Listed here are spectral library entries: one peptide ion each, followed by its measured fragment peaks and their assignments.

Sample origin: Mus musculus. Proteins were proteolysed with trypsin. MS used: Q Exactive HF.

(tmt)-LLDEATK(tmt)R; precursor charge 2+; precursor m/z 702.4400
110.0718, int 83
112.0874, int 43 (Imm-R-NH3)
136.0759, int 30
155.0816, int 37
155.1262, int 27
156.1231, int 31
158.0927, int 44 (y_1-NH3)
158.1364, int 36
173.1497, int 65
175.1192, int 255 (y_1)
176.1599, int 64
181.0973, int 33
186.1532, int 49
188.1598, int 71
229.1668, int 38
230.1705, int 999 (whole tag)
238.1188, int 67
256.1295, int 26
287.1919, int 34
288.2035, int 78
313.2437, int 29
315.2596, int 178 (a_1)
343.2545, int 244 (b_1)
358.2292, int 28
376.2760, int 109
417.2565, int 78 (y_5 2+)
422.2603, int 42
444.3037, int 33
450.2555, int 90
456.3386, int 66 (b_2)
472.2977, int 173
543.3730, int 33 (a_3)
571.3663, int 285 (b_3)
615.3726, int 33
620.3247, int 29
623.8807, int 32
624.3844, int 85
658.4100, int 63
672.4188, int 98 (a_4)
679.3597, int 47
689.3469, int 41
693.4301, int 28 (precursor-H2O 2+)
693.9236, int 116 (precursor-NH3 2+)
700.4095, int 80 (b_4)
704.4631, int 79 (y_4)
707.3572, int 98
771.4465, int 40 (b_5)
773.4741, int 35
792.4445, int 39
816.4819, int 47 (y_5-NH3)
820.4437, int 41
833.5057, int 175 (y_5)
877.4626, int 50
948.5339, int 59 (y_6)
1061.6174, int 87 (y_7)
1090.6365, int 27
1174.7006, int 47
1186.7041, int 26
1228.7183, int 47
1229.7157, int 70
1231.7258, int 50
1245.7395, int 74
1246.7406, int 168
1249.7499, int 125
ID confidence: 99%

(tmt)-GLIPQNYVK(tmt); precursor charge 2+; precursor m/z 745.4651
110.0719, int 59
115.0872, int 32
120.0813, int 30
136.0760, int 57 (Imm-Y)
173.1499, int 47
175.1191, int 34
176.1599, int 45
186.1532, int 46
188.1599, int 66
198.1243, int 26 (int PQ-CO)
226.1189, int 116 (int PQ)
229.1661, int 23
230.1705, int 825 (whole tag)
248.1806, int 31
259.1972, int 49 (a_1)
273.2128, int 38
287.1921, int 332 (b_1)
301.2080, int 50
313.2441, int 21
315.2598, int 61
340.1618, int 114 (int PQN)
343.2547, int 62
371.2782, int 22
372.2455, int 39
372.2813, int 441 (a_2)
376.2762, int 422 (y_1)
399.2707, int 21
399.2927, int 31
400.2762, int 999 (b_2)
456.3394, int 21
471.3143, int 38
473.3295, int 30
475.2318, int 64
475.3449, int 155 (y_2)
485.3656, int 238 (a_3)
486.2003, int 28
503.2259, int 100 (int PQNY)
513.3608, int 523 (b_3)
558.3445, int 20
561.3292, int 20
585.2689, int 22
602.2934, int 32 (int PQNYV)
615.3685, int 35
626.4451, int 20
638.4094, int 110 (y_3)
729.4341, int 21
738.4741, int 36 (b_5)
752.4517, int 118 (y_4)
820.4359, int 35
822.4482, int 20
852.5172, int 51 (b_6)
863.4855, int 32 (y_5-NH3)
880.5099, int 46 (y_5)
891.4818, int 32
942.5241, int 21
960.5370, int 27 (y_6-NH3)
977.5638, int 402 (y_6)
987.5850, int 19 (a_7)
1015.5770, int 24 (b_7)
1090.6530, int 23 (y_7)
1331.8049, int 32
1332.7986, int 39
1334.8009, int 28
1335.8094, int 29
ID confidence: 99%

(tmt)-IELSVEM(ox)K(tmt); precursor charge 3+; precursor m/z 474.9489
102.0557, int 156 (Imm-E)
139.0872, int 14
148.1994, int 14
157.1256, int 14
159.1130, int 61
167.0820, int 112
176.1597, int 17
183.1130, int 20 (int LS-H2O)
188.1599, int 22
193.1420, int 69
195.0769, int 236
197.6366, int 13
201.1241, int 48 (int LS)
213.0876, int 21
214.1727, int 29
214.1835, int 27
229.1180, int 13 (int VE)
229.1671, int 13
230.1601, int 78
230.1710, int 557 (whole tag)
259.0746, int 15
262.6731, int 14
285.6765, int 119
301.2444, int 14
302.5856, int 32
313.2439, int 17
315.2604, int 116 (a_1)
331.2540, int 13
332.2859, int 19
343.2547, int 245 (b_1)
375.2729, int 51
376.2764, int 671 (y_1)
386.2613, int 23
432.2887, int 44
433.2994, int 13
444.3036, int 141 (a_2)
447.3140, int 45
449.3187, int 41
459.3140, int 386 (y_2-CH4SO)
471.2950, int 56
472.2981, int 999 (b_2)
502.3189, int 22
523.3129, int 140 (y_2)
544.3384, int 12
557.3868, int 119 (a_3)
569.3458, int 12
570.3461, int 228
584.3788, int 20
585.3821, int 473 (b_3)
588.3570, int 387 (y_3-CH4SO)
634.3416, int 40 (y_3-H2O)
642.4040, int 26
643.4191, int 12
644.4205, int 119 (a_4)
652.3538, int 75 (y_3)
653.4022, int 23
654.4043, int 491 (b_4-H2O)
671.4103, int 16
672.4152, int 485 (b_4)
687.4227, int 25 (y_4-CH4SO)
742.4901, int 14
743.4874, int 45 (a_5)
753.4723, int 22 (b_5-H2O)
771.4807, int 41 (b_5)
ID confidence: 99%

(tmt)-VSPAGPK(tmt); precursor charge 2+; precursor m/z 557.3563
100.0973, int 10
101.0715, int 11
105.0340, int 14
110.0719, int 117
120.0809, int 24
136.0760, int 10
141.1025, int 29
156.1229, int 11
158.1361, int 15
169.0974, int 12
171.0765, int 28
173.1499, int 57
175.1563, int 15
176.1596, int 54
186.1532, int 86
188.1598, int 133
198.9704, int 11
214.6117, int 31
214.6235, int 16
229.1672, int 45
230.1706, int 999 (whole tag)
247.1964, int 13
259.1974, int 41
273.2130, int 15
287.1922, int 100
301.2075, int 27
318.2131, int 10
340.1619, int 11
343.2184, int 10
372.2447, int 28
376.2762, int 311 (y_1)
400.2403, int 168
427.2876, int 64
455.2820, int 43
459.2401, int 25
473.2930, int 14
473.3291, int 256 (y_2)
485.3299, int 179 (a_3)
489.3598, int 52
512.3040, int 27
512.3416, int 15 (y_3-H2O)
513.3239, int 177 (b_3)
530.3511, int 269 (y_3)
584.3613, int 135 (b_4)
598.3505, int 34
601.3887, int 191 (y_4)
603.4071, int 22
626.3470, int 119
641.3848, int 87 (b_5)
660.4250, int 74
711.4351, int 38
714.4710, int 11
731.4598, int 11
739.4314, int 24
756.4482, int 43
771.4922, int 30
828.5161, int 74
884.5416, int 94
927.5511, int 12
939.5515, int 29
942.5589, int 16
955.5806, int 59
956.5772, int 244
959.5867, int 223
ID confidence: 90%

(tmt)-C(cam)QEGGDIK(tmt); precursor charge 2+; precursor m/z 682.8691
100.1038, int 23
102.0555, int 22 (Imm-E)
110.0718, int 66
112.0874, int 20
136.0760, int 39
173.1498, int 75
175.1192, int 94
175.1566, int 38
176.1598, int 77
181.0722, int 72
186.1530, int 71
188.1599, int 107
194.0924, int 22
209.0673, int 182
211.1445, int 30
212.1031, int 31
221.0926, int 31
229.1665, int 48
230.1705, int 999 (whole tag)
247.1971, int 30
248.1806, int 19
273.2126, int 29
299.1917, int 23
308.1358, int 36
313.2439, int 22
362.2062, int 176 (a_1)
375.2725, int 30
376.2761, int 442 (y_1)
386.2606, int 24
390.2012, int 245 (b_1)
407.2278, int 38
409.1835, int 19
475.3458, int 36
489.3605, int 475 (y_2)
490.2646, int 64 (a_2)
518.2598, int 104 (b_2)
572.3973, int 26
604.3884, int 24 (y_3)
619.3082, int 92 (a_3)
647.3027, int 114 (b_3)
661.4103, int 45 (y_4)
665.4164, int 21
674.3528, int 20 (precursor-NH3 2+)
704.3254, int 50 (b_4)
718.4304, int 118 (y_5)
729.4617, int 19
730.4665, int 31
761.3460, int 30 (b_5)
804.3887, int 33
847.4744, int 59 (y_6)
859.3471, int 21 (b_6-NH3)
876.3734, int 378 (b_6)
958.5059, int 31 (y_7-NH3)
961.4623, int 22 (a_7)
975.5322, int 24 (y_7)
989.4563, int 46 (b_7)
1007.4697, int 31
1135.5706, int 38
1189.5817, int 38
1192.5852, int 27
1206.5973, int 62
1207.5999, int 157
1209.6079, int 97
1210.6108, int 124
ID confidence: 99%